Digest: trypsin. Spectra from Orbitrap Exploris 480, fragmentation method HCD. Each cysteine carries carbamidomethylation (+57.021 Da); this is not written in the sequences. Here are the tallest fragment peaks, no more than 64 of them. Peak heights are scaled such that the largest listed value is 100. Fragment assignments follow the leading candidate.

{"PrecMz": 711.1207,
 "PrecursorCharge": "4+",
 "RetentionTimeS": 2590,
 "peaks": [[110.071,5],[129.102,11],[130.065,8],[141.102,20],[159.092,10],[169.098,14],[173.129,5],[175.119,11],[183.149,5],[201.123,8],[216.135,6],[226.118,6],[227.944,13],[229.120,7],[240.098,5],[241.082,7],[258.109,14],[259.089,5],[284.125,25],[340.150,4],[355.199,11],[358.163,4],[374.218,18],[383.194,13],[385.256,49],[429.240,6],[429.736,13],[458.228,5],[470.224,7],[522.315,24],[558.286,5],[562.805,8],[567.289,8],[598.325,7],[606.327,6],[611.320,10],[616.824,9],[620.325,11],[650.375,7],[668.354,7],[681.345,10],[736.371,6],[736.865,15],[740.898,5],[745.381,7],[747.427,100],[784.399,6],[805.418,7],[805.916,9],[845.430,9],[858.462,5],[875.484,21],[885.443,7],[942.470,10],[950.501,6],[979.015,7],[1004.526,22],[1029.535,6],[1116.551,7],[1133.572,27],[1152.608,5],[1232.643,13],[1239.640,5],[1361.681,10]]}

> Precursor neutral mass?
2840.454 Da, from (m/z − 1.00728) × 4.

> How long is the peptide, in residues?
Number of residues: 25.

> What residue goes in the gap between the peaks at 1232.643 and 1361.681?
The difference is 129.038, which corresponds to glutamate (E), residue mass 129.043.

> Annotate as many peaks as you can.
y1 +R 175.119, y3 +PL 385.256, y4 +H 522.315, y5 +Q 650.375, y6 +P 747.427, y6++ 374.218, y7 +Q 875.484, y8 +E 1004.526, y9 +E 1133.572, y9++ 567.289, y10 +V 1232.643, y10++ 616.824, y11 +E 1361.681, y11++ 681.345, y12++ +Q 745.381, y14++ +SL 845.430, y16++ +PL 950.501, y17++ +G 979.015, y18++ +T 1029.535, b2 +PA 169.098, b3 +D 284.125, b4 +V 383.194, b5 +S 470.224, b6 +K 598.325, b7 +W 784.399, b8 +T 885.443, b9 +G 942.470, b11 +PL 1152.608, b12 +S 1239.640, b12++ 620.325, b14++ +LQ 740.898, b15++ +E 805.418, y7-NH3 858.462, y7-NH3++ 429.736, y9-NH3 1116.551, y9-H2O++ 558.286, y12-H2O++ 736.371, y12-NH3++ 736.865, b12-H2O++ 611.320, b13-NH3++ 668.354, a2 141.102, a4 355.199, int. LS-CO 173.129, int. LS 201.123, int. SK 216.135, int. QP 226.118, int. EV 229.120, int. QE-H2O 240.098, int. QE 258.109, int. EVE-H2O 340.150, int. EVE 358.163, int. SLQE 458.228, imm. H 110.071, imm. W 159.092, b15++ isotope 805.916

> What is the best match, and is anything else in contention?
PADVSKWTGPLSLQEVEEQPQHPLR (99%)

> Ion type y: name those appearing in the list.
y1, y3, y4, y5, y6, y7, y8, y9, y10, y11, y12, y14, y16, y17 and y18.

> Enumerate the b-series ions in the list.
b2, b3, b4, b5, b6, b7, b8, b9, b11, b12, b14 and b15.

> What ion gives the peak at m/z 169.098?
m/z: 169.098 | Ion: b2 | Description: the first 2 residues (PA), charge 1+